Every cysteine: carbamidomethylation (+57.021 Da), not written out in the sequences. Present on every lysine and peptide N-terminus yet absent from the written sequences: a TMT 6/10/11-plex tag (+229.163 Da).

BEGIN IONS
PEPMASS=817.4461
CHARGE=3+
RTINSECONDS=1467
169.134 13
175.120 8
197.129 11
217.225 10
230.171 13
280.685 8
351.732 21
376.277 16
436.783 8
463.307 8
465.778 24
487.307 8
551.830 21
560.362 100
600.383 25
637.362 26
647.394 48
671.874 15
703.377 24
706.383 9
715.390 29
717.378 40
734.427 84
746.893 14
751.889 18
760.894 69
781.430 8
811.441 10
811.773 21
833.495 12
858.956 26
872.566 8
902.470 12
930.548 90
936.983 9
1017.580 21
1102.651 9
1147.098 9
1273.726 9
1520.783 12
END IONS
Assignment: KDAVTEGNCSPVSSPSK
ID confidence: confident, 99%
PTMs: only the fixed ones
Intensity explained: 84%
Bonds covered: 13 of 16
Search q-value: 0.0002
Organism: Rattus norvegicus
Observed mass: 2449.316 Da
Order not shown by the fragments: K1-D2, A3-V4, G7-N8
Labelled peaks: 169.134 PV-CO internal, 197.129 PV internal, 230.171 whole tag, 280.685 y3++, 351.732 b2++, 376.277 y1, 436.783 b4++, 463.307 y2, 465.778 y7++, 487.307 b5++, 551.830 b6++, 560.362 y3, 637.362 b8++, 647.394 y4, 717.378 b9++, 734.427 y5, 751.889 b10-H2O++, 760.894 b10++, 811.441 prec-H2O+++, 811.773 prec-NH3+++, 833.495 y6, 858.956 b12++, 872.566 b4, 902.470 b13++, 930.548 y7, 936.983 b14-H2O++, 1017.580 y8, 1102.651 b6, 1273.726 b8, 1520.783 b10

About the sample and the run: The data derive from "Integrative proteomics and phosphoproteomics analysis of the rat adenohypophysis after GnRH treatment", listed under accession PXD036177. Sample origin: Rattus norvegicus. Sample conditions: material: adenohypophysis; multiplexed conditions: negative control and GnRH (gonadorelin) treated. Digestion of the proteins employed trypsin. Mass spectrometer: Q Exactive HF. Fragmentation method: HCD.